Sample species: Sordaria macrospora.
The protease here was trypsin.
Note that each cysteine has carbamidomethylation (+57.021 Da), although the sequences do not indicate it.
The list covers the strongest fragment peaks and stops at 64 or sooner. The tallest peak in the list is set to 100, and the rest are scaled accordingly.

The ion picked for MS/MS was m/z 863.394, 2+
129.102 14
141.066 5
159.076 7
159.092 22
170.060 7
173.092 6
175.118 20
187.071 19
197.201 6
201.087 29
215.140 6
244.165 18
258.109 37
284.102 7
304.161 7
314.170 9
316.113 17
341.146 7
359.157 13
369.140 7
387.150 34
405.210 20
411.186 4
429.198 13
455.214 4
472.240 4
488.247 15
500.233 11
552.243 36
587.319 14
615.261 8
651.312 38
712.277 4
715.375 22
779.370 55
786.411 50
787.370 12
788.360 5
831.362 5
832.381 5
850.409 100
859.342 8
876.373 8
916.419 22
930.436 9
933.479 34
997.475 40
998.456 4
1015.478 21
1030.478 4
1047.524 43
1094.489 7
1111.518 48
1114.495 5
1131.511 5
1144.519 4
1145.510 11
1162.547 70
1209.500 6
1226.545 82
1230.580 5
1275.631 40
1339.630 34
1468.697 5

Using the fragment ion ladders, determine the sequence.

The precursor's neutral mass is 1724.773 Da, given m/z 863.394 and charge 2+.

y series | from C-terminus | start H2O + H+ (19.018):
y1 175.118: +156.100 = R
y2 304.161: +129.043 = E
y3 405.210: +101.049 = T
y4 552.243: +147.033 = M(+15.99)
y5 651.312: +99.069 = V
y6 779.370: +128.058 = Q
y7 850.409: +71.039 = A
y8 997.475: +147.066 = F
y9 1111.518: +114.043 = N
y10 1226.545: +115.027 = D
y11 1339.630: +113.085 = L/I
Last y -> MH+ (whole peptide): 386.15 = unidentified residues

From a start of one proton (1.007), the b ions read from the N-terminal end:
b? 187.071: +186.064 = a gap that fits W, or A + D, or E + G (order open)
b? 258.109: +71.038 = A
b? 387.150: +129.041 = E
b? 500.233: +113.083 = L/I
b? 615.261: +115.028 = D
b? 876.373: +261.112 = a gap that fits F + N (order open)

From these steps alone: <gap 186.064>AELDNFAQVM(+15.99)TER. Each L may be isoleucine.

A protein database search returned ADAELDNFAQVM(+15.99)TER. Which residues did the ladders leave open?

AD weighs 186.064, for the gap of 186.064.
Whole peptide: calculated 1724.768 Da, measured 1724.773.

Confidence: very strong, 99%
Assigned peaks: 159.076 a2 | 173.092 internal AE-CO | 175.118 y1 | 187.071 b2 | 201.087 internal AE | 258.109 b3 | 304.161 y2 | 314.170 internal AEL | 316.113 internal DAE | 359.157 a4 | 369.140 b4-H2O | 387.150 b4 | 405.210 y3 | 429.198 internal DAEL | 472.240 a5 | 488.247 y4-CH4SO | 500.233 b5 | 552.243 y4 | 615.261 b6 | 651.312 y5 | 712.277 b7-NH3 | 715.375 y6-CH4SO | 779.370 y6 | 786.411 y7-CH4SO | 850.409 y7 | 859.342 b8-NH3 | 876.373 b8 | 933.479 y8-CH4SO | 997.475 y8 | 1047.524 y9-CH4SO | 1094.489 y9-NH3 | 1111.518 y9 | 1162.547 y10-CH4SO | 1226.545 y10 | 1275.631 y11-CH4SO | 1339.630 y11